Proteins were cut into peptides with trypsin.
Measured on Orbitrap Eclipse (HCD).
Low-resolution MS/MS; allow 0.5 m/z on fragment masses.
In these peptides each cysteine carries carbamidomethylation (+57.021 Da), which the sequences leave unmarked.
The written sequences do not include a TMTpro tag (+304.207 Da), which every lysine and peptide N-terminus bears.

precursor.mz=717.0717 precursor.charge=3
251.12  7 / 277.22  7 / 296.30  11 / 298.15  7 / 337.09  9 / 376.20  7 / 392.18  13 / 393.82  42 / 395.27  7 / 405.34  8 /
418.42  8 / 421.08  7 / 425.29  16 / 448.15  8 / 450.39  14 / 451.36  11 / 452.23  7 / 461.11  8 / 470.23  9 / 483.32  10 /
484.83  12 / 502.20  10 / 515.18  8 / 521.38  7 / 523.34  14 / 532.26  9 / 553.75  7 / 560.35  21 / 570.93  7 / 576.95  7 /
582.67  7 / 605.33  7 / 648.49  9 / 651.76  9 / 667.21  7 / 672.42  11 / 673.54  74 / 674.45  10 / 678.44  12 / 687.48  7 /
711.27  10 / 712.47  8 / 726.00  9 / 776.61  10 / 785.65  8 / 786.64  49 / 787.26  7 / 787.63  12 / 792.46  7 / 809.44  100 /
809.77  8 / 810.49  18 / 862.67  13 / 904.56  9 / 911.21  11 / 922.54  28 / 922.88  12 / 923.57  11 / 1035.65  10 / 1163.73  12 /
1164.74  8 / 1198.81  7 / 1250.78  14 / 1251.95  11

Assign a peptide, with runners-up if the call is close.
SPALLLSQLLPYMENR
Match confidence: very high
Also possible: none

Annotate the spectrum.
809.44 is y6+, 673.54 is b4+, 786.64 is b5+, 393.82 is b5++, 922.54 is y7+, 560.35 is b3+, 1250.78 is y10+, 450.39 is b6++, 1163.73 is y9+, 1251.95 is y10+ 13C, 1035.65 is y8+, 674.45 is b4+ 13C, 904.56 is y7-H2O+, 405.34 is y6++, 418.42 is y3+, 1164.74 is y9+ 13C, 792.46 is y6-NH3+, 582.67 is y9++

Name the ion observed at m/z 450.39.
For m/z 450.39, the assignment is b6++: the first 6 residues (SPALLL), charge 2+.

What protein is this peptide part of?
Dehydrogenase/reductase SDR family member 2, mitochondrial (DHRS2, Q13268), residues 148 to 163.

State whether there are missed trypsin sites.
Missed cleavages: none.

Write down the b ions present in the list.
b3, b4, b5 and b6.